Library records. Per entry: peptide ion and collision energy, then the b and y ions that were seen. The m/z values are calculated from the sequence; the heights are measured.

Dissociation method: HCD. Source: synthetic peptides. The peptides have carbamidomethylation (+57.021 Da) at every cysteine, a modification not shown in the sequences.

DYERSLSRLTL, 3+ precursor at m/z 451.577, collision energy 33
* 132.102=15 [y(1)]
* 233.150=5 [y(2)]
* 279.098=3 [b(2)]
* 282.624=1 [b(4)^2]
* 473.296=17 [y(8)^2]
* 502.335=3 [y(4)]
* 504.249=7 [b(8)^2]
* 537.817=100 [y(9)^2]
* 560.791=1 [b(9)^2]
* 564.241=2 [b(4)]
* 589.367=25 [y(5)]
* 611.315=4 [b(10)^2]
* 619.349=15 [y(10)^2]
* 651.273=3 [b(5)]
* 702.451=2 [y(6)]
* 789.483=3 [y(7)]

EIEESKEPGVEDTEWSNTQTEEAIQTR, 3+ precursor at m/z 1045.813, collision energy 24
* 175.119=11 [y(1)]
* 243.134=11 [b(2)]
* 276.167=33 [y(2)]
* 372.177=8 [b(3)]
* 404.225=100 [y(3)]
* 501.219=8 [b(4)]
* 517.309=36 [y(4)]
* 538.273=8 [y(9)^2]
* 588.251=11 [b(5)]
* 588.346=36 [y(5)]
* 588.796=6 [y(10)^2]
* 645.818=6 [y(11)^2]
* 671.804=6 [b(12)^2]
* 689.334=6 [y(12)^2]
* 716.346=11 [b(6)]
* 717.389=39 [y(6)]
* 722.328=11 [b(13)^2]
* 782.374=33 [y(13)^2]
* 786.849=19 [b(14)^2]
* 845.389=67 [b(7)]
* 846.432=36 [y(7)]
* 846.895=6 [y(14)^2]
* 879.889=25 [b(15)^2]
* 923.405=17 [b(16)^2]
* 947.479=83 [y(8)]
* 980.426=6 [b(17)^2]
* 999.463=3 [b(9)]
* 1019.453=6 [y(17)^2]
* 1030.950=19 [b(18)^2]
* 1075.538=50 [y(9)]
* 1094.979=14 [b(19)^2]
* 1098.531=25 [b(10)]
* 1145.503=8 [b(20)^2]
* 1146.025=53 [y(20)^2]
* 1176.585=44 [y(10)]
* 1210.025=6 [b(21)^2]
* 1210.546=11 [y(21)^2]
* 1227.574=14 [b(11)]
* 1274.594=14 [y(22)^2]
* 1290.628=44 [y(11)]
* 1310.064=17 [b(23)^2]
* 1318.109=8 [y(23)^2]
* 1342.601=6 [b(12)]
* 1366.606=11 [b(24)^2]
* 1377.661=56 [y(12)]
* 1382.631=8 [y(24)^2]
* 1443.649=3 [b(13)]
* 1447.152=8 [y(25)^2]
* 1563.740=17 [y(13)]
* 1572.691=28 [b(14)]
* 1692.782=3 [y(14)]
* 1758.771=8 [b(15)]
* 1845.802=3 [b(16)]

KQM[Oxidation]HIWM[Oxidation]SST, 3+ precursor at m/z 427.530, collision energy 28
* 120.066=100 [y(1)]
* 207.098=9 [y(2)]
* 257.161=1 [b(2)]
* 271.131=10 [b(4)^2]
* 327.673=9 [b(5)^2]
* 420.713=44 [b(6)^2]
* 494.231=94 [b(7)^2]
* 537.747=41 [b(8)^2]
* 541.255=40 [b(4)]
* 581.263=5 [b(9)^2]
* 654.339=28 [b(5)]
* 840.419=10 [b(6)]

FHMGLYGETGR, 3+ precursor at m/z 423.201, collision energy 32
* 167.098=2 [y(3)^2]
* 175.119=10 [y(1)]
* 232.140=16 [y(2)]
* 285.135=29 [b(2)]
* 333.188=57 [y(3)]
* 341.661=2 [y(6)^2]
* 375.176=2 [b(6)^2]
* 416.175=12 [b(3)]
* 462.231=21 [y(4)]
* 473.197=22 [b(4)]
* 519.252=100 [y(5)]
* 586.281=35 [b(5)]
* 682.315=9 [y(6)]
* 749.344=2 [b(6)]
* 806.365=3 [b(7)]

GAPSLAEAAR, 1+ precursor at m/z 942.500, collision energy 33
* 175.119=100 [y(1)]
* 226.119=5 [b(3)]
* 246.156=11 [y(2)]
* 313.151=14 [b(4)]
* 317.193=85 [y(3)]
* 426.235=19 [b(5)]
* 446.236=11 [y(4)]
* 497.272=26 [b(6)]
* 517.273=13 [y(5)]
* 626.314=18 [b(7)]
* 630.357=11 [y(6)]
* 697.352=17 [b(8)]
* 717.389=3 [y(7)]
* 768.389=8 [b(9)]
* 814.442=18 [y(8)]
* 885.479=3 [y(9)]

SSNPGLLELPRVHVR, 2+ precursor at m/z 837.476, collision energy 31
* 175.119=100 [y(1)]
* 274.187=7 [y(2)]
* 289.114=8 [b(3)]
* 411.246=11 [y(3)]
* 438.780=31 [y(7)^2]
* 443.188=12 [b(5)]
* 503.301=6 [y(8)^2]
* 556.273=11 [b(6)]
* 559.843=7 [y(9)^2]
* 616.385=4 [y(10)^2]
* 669.357=7 [b(7)]
* 693.422=72 [y(12)^2]
* 700.886=5 [b(13)^2]
* 750.444=14 [y(13)^2]
* 763.469=13 [y(6)]
* 793.960=5 [y(14)^2]
* 798.399=13 [b(8)]
* 876.553=15 [y(7)]
* 1005.595=12 [y(8)]
* 1118.679=7 [y(9)]
* 1400.765=6 [b(13)]
* 1499.833=26 [b(14)]

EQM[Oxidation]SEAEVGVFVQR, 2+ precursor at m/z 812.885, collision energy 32
* 175.119=15 [y(1)]
* 258.108=17 [b(2)]
* 303.178=19 [y(2)]
* 402.246=17 [y(3)]
* 405.144=8 [b(3)]
* 492.176=2 [b(4)]
* 549.314=53 [y(4)]
* 621.218=2 [b(5)]
* 648.383=11 [y(5)]
* 692.256=2 [b(6)]
* 705.404=100 [y(6)]
* 804.473=60 [y(7)]
* 821.298=2 [b(7)]
* 920.367=1 [b(8)]
* 933.515=51 [y(8)]
* 977.388=1 [b(9)]
* 1004.552=78 [y(9)]
* 1133.595=23 [y(10)]
* 1220.627=40 [y(11)]
* 1367.662=7 [y(12)]

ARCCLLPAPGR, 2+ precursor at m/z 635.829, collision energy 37
* 175.119=60 [y(1)]
* 228.146=13 [b(2)]
* 329.193=25 [y(3)]
* 388.176=7 [b(3)]
* 400.230=9 [y(4)]
* 497.283=100 [y(5)]
* 548.207=13 [b(4)]
* 610.367=32 [y(6)]
* 661.291=19 [b(5)]
* 723.451=20 [y(7)]
* 774.375=44 [b(6)]
* 871.428=6 [b(7)]
* 883.482=19 [y(8)]
* 942.465=44 [b(8)]
* 1043.512=34 [y(9)]
* 1096.539=13 [b(10)]

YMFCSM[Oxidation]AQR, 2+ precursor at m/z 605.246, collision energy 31
* 175.119=15 [y(1)]
* 295.111=39 [b(2)]
* 303.178=6 [y(2)]
* 374.215=9 [y(3)]
* 384.660=8 [y(6)^2]
* 442.180=3 [b(3)]
* 458.194=18 [y(7)^2]
* 521.250=3 [y(4)]
* 608.282=44 [y(5)]
* 768.313=61 [y(6)]
* 915.381=100 [y(7)]
* 1046.422=13 [y(8)]

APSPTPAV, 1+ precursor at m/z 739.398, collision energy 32
* 169.097=28 [b(2)]
* 189.123=2 [y(2)]
* 256.129=15 [b(3)]
* 286.176=100 [y(3)]
* 353.182=6 [b(4)]
* 387.224=7 [y(4)]
* 454.230=33 [b(5)]
* 484.277=30 [y(5)]
* 551.282=2 [b(6)]
* 571.309=7 [y(6)]
* 622.320=7 [b(7)]
* 668.361=7 [y(7)]

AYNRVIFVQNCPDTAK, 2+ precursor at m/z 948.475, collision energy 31
* 147.113=38 [y(1)]
* 218.150=30 [y(2)]
* 319.198=52 [y(3)]
* 505.252=30 [b(4)]
* 531.277=100 [y(5)]
* 604.320=12 [b(5)]
* 683.340=18 [b(11)^2]
* 691.308=23 [y(6)]
* 717.404=65 [b(6)]
* 774.404=9 [y(13)^2]
* 805.351=28 [y(7)]
* 864.473=59 [b(7)]
* 933.409=26 [y(8)]
* 963.541=91 [b(8)]
* 1032.478=18 [y(9)]
* 1091.600=57 [b(9)]
* 1179.546=24 [y(10)]
* 1205.643=62 [b(10)]
* 1365.673=68 [b(11)]
* 1391.699=11 [y(12)]
* 1577.753=59 [b(13)]
* 1678.801=10 [b(14)]
* 1749.838=9 [b(15)]

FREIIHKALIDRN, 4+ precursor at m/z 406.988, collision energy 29
* 133.061=1 [y(1)]
* 259.140=3 [y(4)^2]
* 289.162=20 [y(2)]
* 304.177=4 [b(2)]
* 322.854=2 [y(8)^3]
* 360.549=2 [y(9)^3]
* 370.226=4 [b(9)^3]
* 398.727=6 [b(6)^2]
* 404.189=100 [y(3)]
* 415.248=6 [y(7)^2]
* 433.219=24 [b(3)]
* 462.774=21 [b(7)^2]
* 483.778=24 [y(8)^2]
* 493.291=3 [y(12)^3]
* 498.293=46 [b(8)^2]
* 517.273=32 [y(4)]
* 540.320=5 [y(9)^2]
* 546.303=35 [b(4)]
* 554.835=23 [b(9)^2]
* 630.357=5 [y(5)]
* 659.388=16 [b(5)]
* 701.394=16 [y(6)]
* 796.446=7 [b(6)]
* 829.489=7 [y(7)]